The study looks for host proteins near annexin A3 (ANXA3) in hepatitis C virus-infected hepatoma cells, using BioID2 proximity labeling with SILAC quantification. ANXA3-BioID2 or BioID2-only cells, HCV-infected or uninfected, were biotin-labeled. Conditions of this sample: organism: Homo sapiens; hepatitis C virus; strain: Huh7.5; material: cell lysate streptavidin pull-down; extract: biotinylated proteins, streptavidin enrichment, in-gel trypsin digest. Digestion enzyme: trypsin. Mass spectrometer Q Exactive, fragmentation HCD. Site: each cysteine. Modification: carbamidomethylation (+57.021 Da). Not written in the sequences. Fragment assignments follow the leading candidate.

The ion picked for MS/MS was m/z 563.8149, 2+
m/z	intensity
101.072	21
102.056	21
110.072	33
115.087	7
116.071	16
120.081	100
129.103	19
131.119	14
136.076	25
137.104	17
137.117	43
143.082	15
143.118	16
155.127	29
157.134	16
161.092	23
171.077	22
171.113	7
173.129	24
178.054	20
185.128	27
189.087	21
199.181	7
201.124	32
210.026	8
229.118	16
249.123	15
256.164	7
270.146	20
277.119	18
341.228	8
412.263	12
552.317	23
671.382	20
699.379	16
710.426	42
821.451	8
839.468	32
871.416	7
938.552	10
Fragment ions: 155.127 is y1, 341.228 is y3, 412.263 is y4, 710.426 is y7, 839.468 is y8, 938.552 is y9, 189.087 is b2, 137.117 is y1-H2O, 821.451 is y8-H2O, 171.077 is b2-H2O, 270.146 is b3-H2O, 161.092 is a2, 101.072 is imm Q, 102.056 is imm E
Best candidate: STVEGIQASVK(+8.01) [99%]
Mods: a heavy SILAC label on K11 | Molecular formula: C41[13C]6H83N11[15N]2O18 | Theoretical neutral mass: 1125.6121 Da | Matched intensity: 37% | Cleavages seen: 6 of 10 | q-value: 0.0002 | Measured neutral mass: 1125.615 Da | Order taken from the database: S1-T2, G5-Q7, S9-V10